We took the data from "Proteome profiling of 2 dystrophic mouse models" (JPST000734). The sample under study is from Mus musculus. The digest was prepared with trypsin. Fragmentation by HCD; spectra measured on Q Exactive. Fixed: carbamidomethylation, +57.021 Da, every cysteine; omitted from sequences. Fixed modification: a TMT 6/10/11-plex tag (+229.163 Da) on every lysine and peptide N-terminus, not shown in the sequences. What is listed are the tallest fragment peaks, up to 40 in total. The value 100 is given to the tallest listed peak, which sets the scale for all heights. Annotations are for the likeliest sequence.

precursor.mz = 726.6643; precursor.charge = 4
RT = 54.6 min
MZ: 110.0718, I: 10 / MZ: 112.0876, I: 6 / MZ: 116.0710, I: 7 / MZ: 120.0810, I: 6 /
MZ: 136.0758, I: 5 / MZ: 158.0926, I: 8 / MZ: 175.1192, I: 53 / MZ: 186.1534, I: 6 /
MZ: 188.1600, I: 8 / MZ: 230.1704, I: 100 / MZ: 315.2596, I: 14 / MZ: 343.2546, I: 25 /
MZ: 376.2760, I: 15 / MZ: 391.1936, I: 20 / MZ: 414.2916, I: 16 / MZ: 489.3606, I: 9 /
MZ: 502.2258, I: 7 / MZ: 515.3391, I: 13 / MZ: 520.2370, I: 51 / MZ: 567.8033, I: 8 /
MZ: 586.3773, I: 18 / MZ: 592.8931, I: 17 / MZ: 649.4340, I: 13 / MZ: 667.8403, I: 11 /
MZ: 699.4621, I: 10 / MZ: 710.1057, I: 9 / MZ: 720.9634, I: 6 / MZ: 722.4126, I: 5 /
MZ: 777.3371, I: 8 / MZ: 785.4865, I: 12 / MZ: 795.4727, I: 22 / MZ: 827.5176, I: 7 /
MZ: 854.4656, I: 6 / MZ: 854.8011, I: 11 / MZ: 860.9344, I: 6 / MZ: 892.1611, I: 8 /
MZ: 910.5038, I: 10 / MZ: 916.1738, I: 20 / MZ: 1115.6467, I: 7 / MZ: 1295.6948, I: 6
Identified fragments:
| m/z | ion |
|---|---|
| 112.0876 | imm R-NH3 |
| 158.0926 | y1-NH3+ |
| 175.1192 | y1+ |
| 230.1704 | intact tag |
| 315.2596 | a1+ |
| 343.2546 | b1+ |
| 391.1936 | y3+ |
| 414.2916 | b2+ |
| 502.2258 | y4-H2O+ |
| 515.3391 | b3+ |
| 520.2370 | y4+ |
| 567.8033 | y8++ |
| 586.3773 | b4+ |
| 592.8931 | b7++ |
| 649.4340 | b8++ |
| 667.8403 | y10++ |
| 699.4621 | b5+ |
| 720.9634 | b9++ |
| 722.4126 | precursor-NH3++++ |
| 777.3371 | y7+ |
| 785.4865 | b10++ |
| 795.4727 | b16+++ |
| 827.5176 | b6+ |
| 854.4656 | y19+++ |
| 854.8011 | y19+++ iso1 |
| 910.5038 | b19+++ |
Best candidate: LATALQKLE[Methyl]EAEKAADESER
Certainty: moderate
Other candidates: LATALQKLEE[Methyl]AEKAADESER, very low
Localization is not certain.
Observed mass: 2902.628 Da